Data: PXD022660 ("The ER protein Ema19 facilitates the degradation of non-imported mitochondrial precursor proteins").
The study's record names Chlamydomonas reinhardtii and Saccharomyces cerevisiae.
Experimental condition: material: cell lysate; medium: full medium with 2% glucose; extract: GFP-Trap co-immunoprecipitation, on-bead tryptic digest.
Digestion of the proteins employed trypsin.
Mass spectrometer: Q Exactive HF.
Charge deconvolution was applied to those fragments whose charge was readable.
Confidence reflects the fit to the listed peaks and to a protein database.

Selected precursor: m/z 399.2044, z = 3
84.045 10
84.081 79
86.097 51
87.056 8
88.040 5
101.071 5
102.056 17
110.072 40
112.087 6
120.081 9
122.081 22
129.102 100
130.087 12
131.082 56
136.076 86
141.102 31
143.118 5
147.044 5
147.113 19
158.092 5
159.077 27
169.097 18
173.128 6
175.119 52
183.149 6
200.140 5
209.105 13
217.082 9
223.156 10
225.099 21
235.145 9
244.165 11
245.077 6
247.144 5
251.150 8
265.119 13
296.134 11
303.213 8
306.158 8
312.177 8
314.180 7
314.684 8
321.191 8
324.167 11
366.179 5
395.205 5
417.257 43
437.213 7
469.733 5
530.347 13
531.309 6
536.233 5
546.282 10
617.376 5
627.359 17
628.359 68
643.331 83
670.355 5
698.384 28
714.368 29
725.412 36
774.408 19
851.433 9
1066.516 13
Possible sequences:
#1 SAVSHAPAYHR [99%]
PTMs: none
Molecular formula: C52H78N18O15
Theoretical neutral mass: 1194.5894 Da
Error: +1.6 ppm
Share of listed intensity explained: 36%
From protein: Cohesin subunit SCC3 (IRR1, P40541)
Order taken from the database: S1-A2, A8-Y9
Identified fragments: Imm-Y at 136.08; y5 at 643.33; a2 at 131.08; y1 at 175.12; Imm-H at 110.07; y6 at 714.37; b2 at 159.08; internal SHA at 296.13; internal VSH at 324.17; y4 at 546.28; y7 at 851.43; y2 at 312.18; internal HAP at 306.16; Imm-R-NH3 at 112.09; internal AVSH at 395.21; y8²⁺ at 469.73; y1-NH3 at 158.09